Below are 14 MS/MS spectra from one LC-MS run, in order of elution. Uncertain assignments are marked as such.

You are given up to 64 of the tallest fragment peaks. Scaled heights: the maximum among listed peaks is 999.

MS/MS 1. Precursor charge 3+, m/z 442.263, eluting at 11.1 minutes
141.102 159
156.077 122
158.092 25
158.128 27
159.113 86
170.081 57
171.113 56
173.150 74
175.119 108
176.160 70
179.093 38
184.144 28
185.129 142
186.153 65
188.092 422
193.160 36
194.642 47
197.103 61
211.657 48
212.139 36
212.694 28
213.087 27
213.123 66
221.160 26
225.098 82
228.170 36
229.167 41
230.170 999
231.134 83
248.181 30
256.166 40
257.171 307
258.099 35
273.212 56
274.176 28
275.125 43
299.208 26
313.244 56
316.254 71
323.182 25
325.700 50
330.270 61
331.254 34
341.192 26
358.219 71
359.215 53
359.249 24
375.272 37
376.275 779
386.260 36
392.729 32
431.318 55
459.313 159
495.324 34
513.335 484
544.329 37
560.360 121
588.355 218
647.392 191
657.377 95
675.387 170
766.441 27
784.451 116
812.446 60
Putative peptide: K(tmt)TESHHK(tmt) (prob. 0.70)
Ion assignments: 230.170 tag ion, 257.171 y2^2+, 325.700 y3^2+, 330.270 a1, 359.249 y1-NH3, 376.275 y1, 431.318 a2, 459.313 b2, 495.324 y2-H2O, 513.335 y2, 560.360 a3, 588.355 b3, 647.392 a4, 657.377 b4-H2O, 675.387 b4, 784.451 a5, 812.446 b5

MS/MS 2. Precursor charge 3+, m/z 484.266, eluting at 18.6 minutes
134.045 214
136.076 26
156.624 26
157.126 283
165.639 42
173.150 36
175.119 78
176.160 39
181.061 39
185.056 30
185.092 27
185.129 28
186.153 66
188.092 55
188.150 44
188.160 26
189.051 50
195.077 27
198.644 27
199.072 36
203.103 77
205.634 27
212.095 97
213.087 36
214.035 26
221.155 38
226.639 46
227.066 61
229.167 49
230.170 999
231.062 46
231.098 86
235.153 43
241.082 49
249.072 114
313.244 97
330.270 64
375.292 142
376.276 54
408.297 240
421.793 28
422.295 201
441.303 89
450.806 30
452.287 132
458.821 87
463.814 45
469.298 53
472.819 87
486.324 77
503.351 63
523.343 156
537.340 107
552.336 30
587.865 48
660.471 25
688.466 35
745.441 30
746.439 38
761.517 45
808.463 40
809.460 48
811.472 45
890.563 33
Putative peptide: K(tmt)QK(tmt)TEEDD (prob. 0.50); else (tmt)-KQK(tmt)TEEDD (prob. 0.40)
The peaks do not settle the modification site.
Ion assignments for the first candidate: 134.045 y1, 230.170 tag ion, 231.062 y2-H2O, 235.153 b2-NH3^2+, 249.072 y2, 330.270 a1, 422.295 b3^2+, 463.814 b4-H2O^2+, 469.298 b2-NH3, 472.819 b4^2+, 486.324 b2, 537.340 b5^2+

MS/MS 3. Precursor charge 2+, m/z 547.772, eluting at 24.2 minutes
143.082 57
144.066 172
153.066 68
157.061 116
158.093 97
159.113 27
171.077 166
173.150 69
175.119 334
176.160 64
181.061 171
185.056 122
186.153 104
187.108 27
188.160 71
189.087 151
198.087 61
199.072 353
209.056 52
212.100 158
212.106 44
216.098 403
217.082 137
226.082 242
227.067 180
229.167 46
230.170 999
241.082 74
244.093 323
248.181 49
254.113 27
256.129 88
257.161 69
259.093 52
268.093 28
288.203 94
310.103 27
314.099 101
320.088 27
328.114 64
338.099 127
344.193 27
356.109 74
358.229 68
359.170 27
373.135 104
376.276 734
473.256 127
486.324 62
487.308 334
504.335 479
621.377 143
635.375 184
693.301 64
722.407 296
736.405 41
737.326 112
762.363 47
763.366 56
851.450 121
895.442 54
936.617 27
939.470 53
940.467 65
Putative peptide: NEESMQK(tmt) (prob. 0.99)
Mods: a TMT 6/10/11-plex tag on K7 | From protein: Cytochrome P450 7B1 (Cyp7b1, Q60991)
Ion assignments: 216.098 a2, 226.082 b2-H2O, 227.067 b2-NH3, 230.170 tag ion, 244.093 b2, 356.109 b3-NH3, 373.135 b3, 376.276 y1, 486.324 y2-H2O, 487.308 y2-NH3, 504.335 y2, 635.375 y3, 722.407 y4, 851.450 y5

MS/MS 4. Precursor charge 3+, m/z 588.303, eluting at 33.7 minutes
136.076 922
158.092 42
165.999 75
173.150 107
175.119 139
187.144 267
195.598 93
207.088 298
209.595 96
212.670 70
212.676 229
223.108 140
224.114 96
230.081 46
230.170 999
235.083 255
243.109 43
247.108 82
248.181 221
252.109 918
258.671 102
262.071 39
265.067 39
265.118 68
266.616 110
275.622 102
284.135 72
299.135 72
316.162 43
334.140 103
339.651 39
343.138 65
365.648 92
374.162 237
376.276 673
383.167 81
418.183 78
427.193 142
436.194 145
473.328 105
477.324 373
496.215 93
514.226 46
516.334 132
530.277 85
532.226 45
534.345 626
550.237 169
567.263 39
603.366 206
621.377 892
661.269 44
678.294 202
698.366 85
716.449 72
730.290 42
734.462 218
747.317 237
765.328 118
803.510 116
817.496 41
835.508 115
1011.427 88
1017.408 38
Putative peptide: HNPSNQSYTLSGTK(tmt) (prob. 0.99)
Mods: a TMT 6/10/11-plex tag on K14 | From protein: Glutaryl-CoA dehydrogenase, mitochondrial (Gcdh, Q60759)
Ion assignments: 136.076 Y immonium, 209.595 b4-H2O^2+, 224.114 a2, 230.170 tag ion, 235.083 b2-NH3, 243.109 internal NQ, 247.108 internal YT-H2O, 252.109 b2, 258.671 y3-H2O^2+, 265.118 internal YT, 266.616 b5-H2O^2+, 275.622 b5^2+, 299.135 internal NPS, 339.651 b6^2+, 374.162 b7-H2O^2+, 376.276 y1, 383.167 b7^2+, 418.183 b4-H2O, 427.193 internal PSNQ, 436.194 b4, 477.324 y2, 514.226 internal PSNQS, 516.334 y3-H2O, 532.226 b5-H2O, 534.345 y3, 550.237 b5, 603.366 y4-H2O, 621.377 y4, 661.269 b6-NH3, 678.294 b6, 716.449 y5-H2O, 734.462 y5, 747.317 b7-H2O, 765.328 b7, 817.496 y6-H2O, 835.508 y6, 1011.427 b9-H2O

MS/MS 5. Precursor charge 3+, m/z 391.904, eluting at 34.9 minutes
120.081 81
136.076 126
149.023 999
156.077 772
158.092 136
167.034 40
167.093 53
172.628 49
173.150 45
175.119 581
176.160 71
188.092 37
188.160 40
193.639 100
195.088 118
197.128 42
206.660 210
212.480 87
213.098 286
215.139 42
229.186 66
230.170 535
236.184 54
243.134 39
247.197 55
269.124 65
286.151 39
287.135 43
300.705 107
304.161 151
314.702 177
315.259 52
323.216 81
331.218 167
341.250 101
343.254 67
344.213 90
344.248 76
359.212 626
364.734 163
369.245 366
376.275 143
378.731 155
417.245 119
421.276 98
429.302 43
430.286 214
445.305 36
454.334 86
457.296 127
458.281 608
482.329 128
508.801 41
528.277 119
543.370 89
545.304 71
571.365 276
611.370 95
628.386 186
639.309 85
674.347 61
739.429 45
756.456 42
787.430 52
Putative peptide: (tmt)-RLEQLER as its M+1 isotope (prob. 0.99)
Mods: a TMT 6/10/11-plex tag on the N-terminus
Ion assignments: 158.092 y1-NH3, 175.119 y1, 193.639 b1^2+, 230.170 tag ion, 286.151 y2-H2O, 287.135 y2-NH3, 304.161 y2, 314.702 b3^2+, 378.731 b4^2+, 417.245 y3, 482.329 b2-NH3, 528.277 y4-NH3, 545.304 y4, 611.370 b3-NH3, 674.347 y5, 739.429 b4-NH3, 756.456 b4, 787.430 y6

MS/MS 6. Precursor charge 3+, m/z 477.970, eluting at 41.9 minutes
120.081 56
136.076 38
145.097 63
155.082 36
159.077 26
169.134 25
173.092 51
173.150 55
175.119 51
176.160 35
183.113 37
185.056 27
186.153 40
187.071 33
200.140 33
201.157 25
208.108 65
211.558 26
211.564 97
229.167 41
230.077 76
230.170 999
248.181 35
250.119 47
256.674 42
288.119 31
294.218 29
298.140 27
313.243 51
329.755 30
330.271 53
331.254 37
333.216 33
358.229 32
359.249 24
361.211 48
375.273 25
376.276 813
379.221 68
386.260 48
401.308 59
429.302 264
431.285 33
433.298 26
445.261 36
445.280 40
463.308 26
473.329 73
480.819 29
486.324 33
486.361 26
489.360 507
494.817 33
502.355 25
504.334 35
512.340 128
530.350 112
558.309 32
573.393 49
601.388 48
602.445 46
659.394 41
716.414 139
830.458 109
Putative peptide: K(tmt)ATADNLIK(tmt) (prob. 0.95)
Mods: a TMT 6/10/11-plex tag on K1 and a TMT 6/10/11-plex tag on K9 | From protein: Enoyl-CoA delta isomerase 1, mitochondrial (Eci1, P42125)
Ion assignments: 145.097 internal AT-CO, 155.082 internal AT-H2O, 159.077 internal AD-CO, 173.092 internal AT, 187.071 internal AD, 230.077 internal DN, 230.170 tag ion, 256.674 b3-H2O^2+, 288.119 internal TAD, 330.271 a1, 359.249 y1-NH3, 376.276 y1, 401.308 a2, 429.302 b2, 489.360 y2, 502.355 a3, 512.340 b3-H2O, 530.350 b3, 573.393 a4, 601.388 b4, 602.445 y3, 716.414 b5, 830.458 b6

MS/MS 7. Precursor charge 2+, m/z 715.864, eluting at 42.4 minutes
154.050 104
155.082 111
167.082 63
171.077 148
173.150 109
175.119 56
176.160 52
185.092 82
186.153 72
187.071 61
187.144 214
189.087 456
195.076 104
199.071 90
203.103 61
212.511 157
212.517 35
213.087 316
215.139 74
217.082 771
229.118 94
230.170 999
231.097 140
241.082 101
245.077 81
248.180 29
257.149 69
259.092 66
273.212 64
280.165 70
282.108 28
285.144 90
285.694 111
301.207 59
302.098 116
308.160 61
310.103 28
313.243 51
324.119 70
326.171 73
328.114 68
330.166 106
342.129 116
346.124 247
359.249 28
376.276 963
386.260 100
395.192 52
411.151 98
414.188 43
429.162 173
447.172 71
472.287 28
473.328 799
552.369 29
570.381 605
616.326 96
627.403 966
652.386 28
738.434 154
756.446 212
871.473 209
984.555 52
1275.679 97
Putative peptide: SEETLDEGPPK(tmt) (prob. 0.99)
Mods: a TMT 6/10/11-plex tag on K11 | From protein: Peptidyl-prolyl cis-trans isomerase FKBP3 (Fkbp3, Q62446)
Ion assignments: 155.082 internal GP, 187.071 internal EG, 187.144 internal TL-CO, 189.087 a2, 199.071 b2-H2O, 203.103 internal ET-CO, 213.087 internal ET-H2O, 215.139 internal TL, 217.082 b2, 229.118 internal LD, 230.170 tag ion, 231.097 internal ET, 241.082 internal EE-H2O, 245.077 internal DE, 259.092 internal EE, 302.098 internal DEG, 328.114 b3-H2O, 330.166 internal TLD, 346.124 b3, 359.249 y1-NH3, 376.276 y1, 429.162 b4-H2O, 447.172 b4, 473.328 y2, 552.369 y3-H2O, 570.381 y3, 627.403 y4, 738.434 y5-H2O, 756.446 y5, 871.473 y6, 984.555 y7

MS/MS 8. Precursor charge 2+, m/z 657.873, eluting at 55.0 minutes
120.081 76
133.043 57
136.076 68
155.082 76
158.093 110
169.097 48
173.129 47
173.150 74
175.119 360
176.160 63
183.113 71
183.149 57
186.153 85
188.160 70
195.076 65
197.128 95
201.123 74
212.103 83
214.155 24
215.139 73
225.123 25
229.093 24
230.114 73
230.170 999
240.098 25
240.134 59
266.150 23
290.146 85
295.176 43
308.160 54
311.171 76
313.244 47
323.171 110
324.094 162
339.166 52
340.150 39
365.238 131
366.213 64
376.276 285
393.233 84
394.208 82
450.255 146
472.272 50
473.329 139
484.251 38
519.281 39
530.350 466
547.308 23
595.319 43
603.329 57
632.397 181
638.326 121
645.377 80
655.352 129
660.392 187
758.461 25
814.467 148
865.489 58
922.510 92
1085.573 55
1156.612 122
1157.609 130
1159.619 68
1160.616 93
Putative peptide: (tmt)-YGPLPGPAASR (prob. 0.99)
Mods: a TMT 6/10/11-plex tag on the N-terminus | From protein: Protein transport protein Sec16A (Sec16a, E9QAT4)
Ion assignments: 136.076 Y immonium, 158.093 y1-NH3, 175.119 y1, 212.103 internal AAS-H2O, 230.114 internal AAS, 230.170 tag ion, 240.134 internal PAA, 323.171 internal PGPA, 365.238 a1, 393.233 b1, 394.208 internal PGPAA, 450.255 b2, 484.251 y5-NH3, 547.308 b3, 632.397 a4, 638.326 y7-NH3, 655.352 y7, 660.392 b4, 814.467 b6, 865.489 y9, 922.510 y10

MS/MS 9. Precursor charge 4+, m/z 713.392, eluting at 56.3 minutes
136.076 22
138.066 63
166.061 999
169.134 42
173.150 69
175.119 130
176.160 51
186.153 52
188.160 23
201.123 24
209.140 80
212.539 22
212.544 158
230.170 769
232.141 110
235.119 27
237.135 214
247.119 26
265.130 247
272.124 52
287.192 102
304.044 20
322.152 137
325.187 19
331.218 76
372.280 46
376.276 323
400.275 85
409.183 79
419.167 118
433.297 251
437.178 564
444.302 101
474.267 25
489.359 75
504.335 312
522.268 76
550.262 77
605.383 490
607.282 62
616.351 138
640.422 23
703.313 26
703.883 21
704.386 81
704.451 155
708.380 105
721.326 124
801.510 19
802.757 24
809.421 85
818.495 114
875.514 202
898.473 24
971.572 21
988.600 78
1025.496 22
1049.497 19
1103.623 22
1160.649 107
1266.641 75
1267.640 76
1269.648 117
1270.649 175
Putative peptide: (tmt)-TLPVQEK(tmt)DTVEESARPHLEGR as its M+1 isotope (prob. 0.80)
Ion assignments: 175.119 y1, 230.170 tag ion, 232.141 y2, 331.218 b1, 444.302 b2, 474.267 y4, 640.422 b4, 708.380 y6, 802.757 y19^3+

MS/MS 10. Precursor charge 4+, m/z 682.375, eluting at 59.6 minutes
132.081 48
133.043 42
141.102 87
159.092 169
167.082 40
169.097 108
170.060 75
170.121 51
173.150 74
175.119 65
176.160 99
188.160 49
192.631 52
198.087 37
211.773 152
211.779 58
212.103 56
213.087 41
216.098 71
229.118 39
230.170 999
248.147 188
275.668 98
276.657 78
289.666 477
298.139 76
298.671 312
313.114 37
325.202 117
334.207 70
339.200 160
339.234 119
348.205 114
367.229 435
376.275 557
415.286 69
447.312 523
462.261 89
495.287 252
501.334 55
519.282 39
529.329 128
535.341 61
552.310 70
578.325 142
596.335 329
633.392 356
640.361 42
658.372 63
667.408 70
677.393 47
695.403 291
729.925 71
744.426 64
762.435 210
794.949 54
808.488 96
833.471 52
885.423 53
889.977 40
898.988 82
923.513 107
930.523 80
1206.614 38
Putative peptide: (tmt)-HQTVLDNTEGK(tmt)NPAEWAK(tmt) as its M+1 isotope (prob. 0.35); else (tmt)-HQTVLDNTEGK(tmt)N(deam)PAEWAK(tmt) (prob. 0.20); else (tmt)-HQTVLDN(deam)TEGK(tmt)NPAEWAK(tmt) (prob. 0.15)
Ion assignments for the first candidate: 141.102 internal PA-CO, 159.092 W immonium, 169.097 internal PA, 198.087 internal NT-H2O, 212.103 internal NP, 216.098 internal NT, 229.118 internal LD, 230.170 tag ion, 248.147 b2^2+, 289.666 b3-H2O^2+, 298.139 internal PAE, 298.671 b3^2+, 339.200 b4-H2O^2+, 339.234 a1, 348.205 b4^2+, 367.229 b1, 376.275 y1, 415.286 internal GK(tmt), 447.312 y2, 462.261 b6^2+, 495.287 b2, 519.282 b7^2+, 529.329 internal GK(tmt)N, 578.325 b3-H2O, 596.335 b3, 633.392 y3, 658.372 internal EGK(tmt)N, 667.408 a4, 677.393 b4-H2O, 695.403 b4, 729.925 y9^2+, 744.426 y4-H2O, 762.435 y4, 808.488 b5, 833.471 y5, 889.977 b12-NH3^2+, 923.513 b6, 930.523 y6

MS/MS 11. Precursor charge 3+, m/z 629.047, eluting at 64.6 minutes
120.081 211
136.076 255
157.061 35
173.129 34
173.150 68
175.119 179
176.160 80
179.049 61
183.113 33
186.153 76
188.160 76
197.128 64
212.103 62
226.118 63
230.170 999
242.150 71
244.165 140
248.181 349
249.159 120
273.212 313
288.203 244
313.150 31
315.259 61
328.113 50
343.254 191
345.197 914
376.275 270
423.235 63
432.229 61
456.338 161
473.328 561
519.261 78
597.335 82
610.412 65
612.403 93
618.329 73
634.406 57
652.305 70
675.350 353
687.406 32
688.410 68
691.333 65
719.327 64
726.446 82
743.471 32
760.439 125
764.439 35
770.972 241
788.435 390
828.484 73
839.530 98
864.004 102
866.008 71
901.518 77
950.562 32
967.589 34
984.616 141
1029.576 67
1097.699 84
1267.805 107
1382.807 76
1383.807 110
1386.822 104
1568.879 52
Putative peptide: (tmt)-N(deam)SSVGLIQLNRPK(tmt) (prob. 0.99)
Mods: a TMT 6/10/11-plex tag on the N-terminus, deamidation on N1 and a TMT 6/10/11-plex tag on K13
Ion assignments: 230.170 tag ion, 242.150 internal IQ, 345.197 b1, 376.275 y1, 432.229 b2, 473.328 y2, 519.261 b3, 612.403 y3-NH3, 618.329 b4, 634.406 y9^2+, 675.350 b5, 726.446 y4-NH3, 743.471 y4, 760.439 a6, 770.972 y12^2+, 788.435 b6, 839.530 y5-NH3, 901.518 b7, 967.589 y6-NH3, 984.616 y6, 1029.576 b8, 1097.699 y7, 1267.805 y9

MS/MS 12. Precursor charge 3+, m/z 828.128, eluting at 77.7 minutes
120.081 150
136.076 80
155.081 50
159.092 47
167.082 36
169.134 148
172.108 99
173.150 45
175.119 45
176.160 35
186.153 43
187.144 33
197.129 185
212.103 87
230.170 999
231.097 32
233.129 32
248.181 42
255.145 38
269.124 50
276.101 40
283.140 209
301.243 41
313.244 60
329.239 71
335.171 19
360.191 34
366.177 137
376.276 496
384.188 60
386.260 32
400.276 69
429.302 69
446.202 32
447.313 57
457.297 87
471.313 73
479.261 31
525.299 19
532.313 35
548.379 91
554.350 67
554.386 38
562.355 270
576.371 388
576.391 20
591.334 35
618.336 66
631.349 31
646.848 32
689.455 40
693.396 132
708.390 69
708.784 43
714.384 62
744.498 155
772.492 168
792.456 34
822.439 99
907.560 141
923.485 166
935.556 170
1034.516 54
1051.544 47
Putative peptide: FAK(tmt)PVYPGQTLQTEMWK(tmt) (prob. 0.99)
Mods: a TMT 6/10/11-plex tag on K3 and a TMT 6/10/11-plex tag on K17 | From protein: Peroxisomal multifunctional enzyme type 2 (Hsd17b4, P51660)
Ion assignments: 120.081 F immonium, 136.076 Y immonium, 159.092 W immonium, 230.170 tag ion, 283.140 internal PGQ, 360.191 internal PVY, 376.276 y1, 384.188 internal PGQT, 446.202 internal YPGQ, 548.379 a3, 554.386 internal K(tmt)PV, 562.355 y2, 576.371 b3, 693.396 y3, 744.498 a5, 772.492 b5, 822.439 y4, 907.560 a6, 923.485 y5, 935.556 b6, 1034.516 y6-NH3, 1051.544 y6

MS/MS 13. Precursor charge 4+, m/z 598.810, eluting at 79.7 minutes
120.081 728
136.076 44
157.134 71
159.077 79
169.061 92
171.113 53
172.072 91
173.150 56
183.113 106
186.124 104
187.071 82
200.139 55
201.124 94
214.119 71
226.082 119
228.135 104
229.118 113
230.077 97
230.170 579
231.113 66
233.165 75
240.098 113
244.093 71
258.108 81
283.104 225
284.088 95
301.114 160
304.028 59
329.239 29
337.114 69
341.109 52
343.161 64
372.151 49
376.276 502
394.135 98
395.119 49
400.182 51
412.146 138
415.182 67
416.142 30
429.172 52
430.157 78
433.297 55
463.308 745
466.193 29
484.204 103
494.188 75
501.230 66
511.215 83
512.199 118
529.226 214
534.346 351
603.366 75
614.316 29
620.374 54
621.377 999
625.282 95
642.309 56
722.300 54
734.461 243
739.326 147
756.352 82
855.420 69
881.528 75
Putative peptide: LGEDNINVVEGNEQFISASK(tmt) (prob. 0.99)
Mods: a TMT 6/10/11-plex tag on K20 | From protein: Serine protease 1 (PRSS1, P00760)
Ion assignments: 120.081 F immonium, 159.077 internal SA, 169.061 internal GE-H2O, 171.113 b2, 172.072 internal GN, 183.113 internal IS-H2O, 186.124 internal NV-CO, 187.071 internal GE, 200.139 internal NI-CO, 201.124 internal IS, 214.119 internal NV, 226.082 internal NE-H2O, 228.135 internal NI, 229.118 internal VE, 230.077 internal DN, 230.170 tag ion, 240.098 internal EQ-H2O, 244.093 internal NE, 258.108 internal EQ, 283.104 internal EGN-H2O, 301.114 internal EGN, 343.161 internal DNI, 372.151 internal NEQ, 376.276 y1, 400.182 internal VEGN, 415.182 b4, 416.142 internal GEDN, 429.172 internal GNEQ, 430.157 internal EGNE, 463.308 y2, 501.230 a5, 511.215 b5-H2O, 512.199 b5-NH3, 529.226 b5, 534.346 y3, 603.366 y4-H2O, 614.316 a6, 621.377 y4, 625.282 b6-NH3, 642.309 b6, 734.461 y5, 739.326 b7-NH3, 756.352 b7, 855.420 b8, 881.528 y6

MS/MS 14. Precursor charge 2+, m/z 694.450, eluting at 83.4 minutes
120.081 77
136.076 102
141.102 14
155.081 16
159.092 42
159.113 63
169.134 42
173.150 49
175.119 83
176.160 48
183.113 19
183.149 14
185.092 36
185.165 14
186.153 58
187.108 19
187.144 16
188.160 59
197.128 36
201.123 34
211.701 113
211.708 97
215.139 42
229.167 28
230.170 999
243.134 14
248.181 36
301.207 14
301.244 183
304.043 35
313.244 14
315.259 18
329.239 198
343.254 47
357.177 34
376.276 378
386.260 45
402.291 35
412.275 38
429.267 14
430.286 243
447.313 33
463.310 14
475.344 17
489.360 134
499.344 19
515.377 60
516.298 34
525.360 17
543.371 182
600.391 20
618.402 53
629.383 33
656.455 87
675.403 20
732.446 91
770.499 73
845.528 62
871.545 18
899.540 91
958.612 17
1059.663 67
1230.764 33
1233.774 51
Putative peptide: (tmt)-VTLLNELK(tmt) (prob. 0.99)
Mods: a TMT 6/10/11-plex tag on the N-terminus and a TMT 6/10/11-plex tag on K8
Ion assignments: 187.144 internal TL-CO, 197.128 internal TL-H2O, 215.139 internal TL, 230.170 tag ion, 243.134 internal EL, 301.244 a1, 329.239 b1, 357.177 internal LNE, 376.276 y1, 402.291 a2, 412.275 b2-H2O, 430.286 b2, 489.360 y2, 515.377 a3, 525.360 b3-H2O, 543.371 b3, 600.391 y3-H2O, 618.402 y3, 656.455 b4, 732.446 y4, 770.499 b5, 845.528 y5, 871.545 a6, 899.540 b6, 958.612 y6, 1059.663 y7

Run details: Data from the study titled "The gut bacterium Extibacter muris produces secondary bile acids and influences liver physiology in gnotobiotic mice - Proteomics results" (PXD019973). The material is from Mus musculus. Cleavage enzyme: trypsin. Data were collected on Q Exactive HF.